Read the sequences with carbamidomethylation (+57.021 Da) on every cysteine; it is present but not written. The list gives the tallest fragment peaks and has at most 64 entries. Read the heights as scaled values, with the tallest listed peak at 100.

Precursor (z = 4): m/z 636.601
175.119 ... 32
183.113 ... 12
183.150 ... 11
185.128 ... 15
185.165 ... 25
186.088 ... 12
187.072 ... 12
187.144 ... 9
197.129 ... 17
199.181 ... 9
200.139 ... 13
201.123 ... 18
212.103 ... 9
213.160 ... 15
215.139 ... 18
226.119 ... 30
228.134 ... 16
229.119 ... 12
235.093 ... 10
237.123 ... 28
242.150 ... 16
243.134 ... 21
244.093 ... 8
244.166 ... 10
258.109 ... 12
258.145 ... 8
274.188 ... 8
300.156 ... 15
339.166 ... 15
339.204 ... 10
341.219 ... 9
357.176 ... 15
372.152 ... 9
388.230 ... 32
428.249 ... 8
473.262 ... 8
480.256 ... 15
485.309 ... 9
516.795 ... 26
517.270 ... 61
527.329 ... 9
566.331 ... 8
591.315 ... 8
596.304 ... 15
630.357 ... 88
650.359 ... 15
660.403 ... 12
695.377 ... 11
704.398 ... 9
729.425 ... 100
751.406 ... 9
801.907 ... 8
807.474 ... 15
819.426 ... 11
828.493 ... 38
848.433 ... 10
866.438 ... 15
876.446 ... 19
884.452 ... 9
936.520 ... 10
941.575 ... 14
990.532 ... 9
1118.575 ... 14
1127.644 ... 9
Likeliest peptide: LAKDYLDGLELNAGELVVLENVR (0.99)
Formula: C113H187N29O37 | Bonds covered: 16 of 22 | Stretches of unproven order: L1-A2, K3-D4, L9-E10, L11-A13, G14-E15
Peak annotations:
- y(6), 729.425
- y(5), 630.357
- y(4), 517.270
- y(7), 828.493
- y(1), 175.119
- y(3), 388.230
- int LV-CO, 185.165
- int LE, 243.134
- b(8), 876.446
- int LD-CO, 201.123
- int LE-CO, 215.139
- int LN, 228.134
- int ELN-H2O, 339.166
- int GLE, 300.156
- b(2), 185.128
- int ELN, 357.176
- int LV, 213.160
- y(8), 941.575
- b(10), 1118.575
- int AK, 200.139
- int NA, 186.088
- int AGE, 258.109
- int GE, 187.072
- int LD, 229.119
- b(7), 819.426
- int NAGE, 372.152
- b(6), 704.398
- y(10), 1127.644
- y(2), 274.188
- b(5), 591.315
- b(15) 2+, 801.907
- int EN, 244.093
- b(4), 428.249

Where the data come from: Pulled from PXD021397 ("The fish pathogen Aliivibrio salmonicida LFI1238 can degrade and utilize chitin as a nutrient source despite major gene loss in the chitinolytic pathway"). Sample species: Aliivibrio salmonicida LFI1238. Sample details: strain: LFI1238; medium: minimal medium with 1% beta-chitin as sole carbon source; time: mid-exponential phase. Peptides were generated by digestion with trypsin. Acquisition: HCD on Q Exactive.